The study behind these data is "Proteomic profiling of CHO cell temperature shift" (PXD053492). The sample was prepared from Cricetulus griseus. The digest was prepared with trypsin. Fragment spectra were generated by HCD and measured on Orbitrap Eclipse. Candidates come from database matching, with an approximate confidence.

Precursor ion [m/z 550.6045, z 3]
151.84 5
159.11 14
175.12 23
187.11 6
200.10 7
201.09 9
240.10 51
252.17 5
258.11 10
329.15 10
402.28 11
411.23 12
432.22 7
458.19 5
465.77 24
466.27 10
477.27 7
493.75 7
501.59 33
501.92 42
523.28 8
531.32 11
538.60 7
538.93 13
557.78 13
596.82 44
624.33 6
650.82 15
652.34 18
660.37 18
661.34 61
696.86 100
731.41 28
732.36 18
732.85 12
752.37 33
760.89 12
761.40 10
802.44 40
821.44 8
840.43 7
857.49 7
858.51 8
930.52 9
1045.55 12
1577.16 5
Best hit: (ac)-SQAEFDKAAEEVKR (prob. 0.99)
Modified residues: acetylation on the N-terminus
Elemental formula: C70H112N20O26
Error: -8.5 ppm
Bonds covered: 12 of 13
Observed mass: 1648.792 Da
Annotated peaks: 175.12 = y1 | 200.10 = QA internal | 201.09 = AE internal | 240.10 = b2-H2O | 258.11 = b2 | 329.15 = b3 | 402.28 = y3 | 458.19 = b4 | 465.77 = y8++ | 523.28 = y9++ | 531.32 = y4 | 596.82 = y10++ | 652.34 = y11-H2O++ | 660.37 = y5 | 661.34 = y11++ | 696.86 = y12++ | 731.41 = y6 | 752.37 = y13-NH3++ | 760.89 = y13++ | 802.44 = y7 | 930.52 = y8 | 1045.55 = y9